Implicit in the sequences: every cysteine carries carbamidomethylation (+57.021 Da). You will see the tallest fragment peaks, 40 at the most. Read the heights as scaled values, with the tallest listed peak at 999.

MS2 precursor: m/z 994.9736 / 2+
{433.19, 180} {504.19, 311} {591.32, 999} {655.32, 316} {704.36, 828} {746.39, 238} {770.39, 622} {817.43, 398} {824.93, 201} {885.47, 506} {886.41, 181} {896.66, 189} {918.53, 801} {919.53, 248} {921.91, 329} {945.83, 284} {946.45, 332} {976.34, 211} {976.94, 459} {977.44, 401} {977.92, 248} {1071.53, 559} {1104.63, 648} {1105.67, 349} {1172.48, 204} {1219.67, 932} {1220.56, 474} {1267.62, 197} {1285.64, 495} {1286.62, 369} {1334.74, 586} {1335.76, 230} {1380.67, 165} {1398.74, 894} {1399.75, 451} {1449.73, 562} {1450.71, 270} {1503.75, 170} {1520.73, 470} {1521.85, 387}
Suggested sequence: PNEKADDDSVTIISAGNDK (0.99)
Mods: none
Chemical formula: C81H133N23O35
Precursor error: -0.4 ppm
Explained intensity: 86%
Cleavages seen: 13 of 18
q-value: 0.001
Protein: Small ribosomal subunit protein RACK1 (ASC1, P38011)
Location: 158-176
Organism: Saccharomyces cerevisiae
Specificity: one end was not made by the enzyme
Stretches of unproven order: N2-E3, S9-V10, G16-K19
Identified fragments: [(433.19, "y4"), (504.19, "y5"), (591.32, "y6"), (704.36, "y7"), (817.43, "y8"), (918.53, "y9"), (1104.63, "y11"), (1219.67, "y12"), (1334.74, "y13"), (1449.73, "y14"), (1520.73, "y15"), (824.93, "y16²⁺"), (946.45, "y18²⁺"), (655.32, "b6"), (770.39, "b7"), (885.47, "b8"), (1071.53, "b10"), (1172.48, "b11"), (1285.64, "b12"), (1398.74, "b13"), (1503.75, "y15-NH3"), (1267.62, "b12-H2O"), (1380.67, "b13-H2O"), (886.41, "b8 M+1"), (919.53, "y9 M+1"), (1105.67, "y11 M+1"), (1220.56, "y12 M+1"), (1286.62, "b12 M+1"), (1335.76, "y13 M+1"), (1399.75, "b13 M+1"), (1450.71, "y14 M+1"), (1521.85, "y15 M+1")]

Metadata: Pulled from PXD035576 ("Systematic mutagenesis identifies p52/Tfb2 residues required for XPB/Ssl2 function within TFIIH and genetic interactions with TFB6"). Taxon: Saccharomyces cerevisiae. Conditions of this sample: material: Rad3-protein A immunoprecipitate (TFIIH) from whole-cell extract; medium: CSM minus leucine; extract: IgG pull-down, TEV elution, trypsin digest. The peptides result from digestion with trypsin. Spectra were acquired on Orbitrap Eclipse. Fragment tolerance: 0.5 m/z.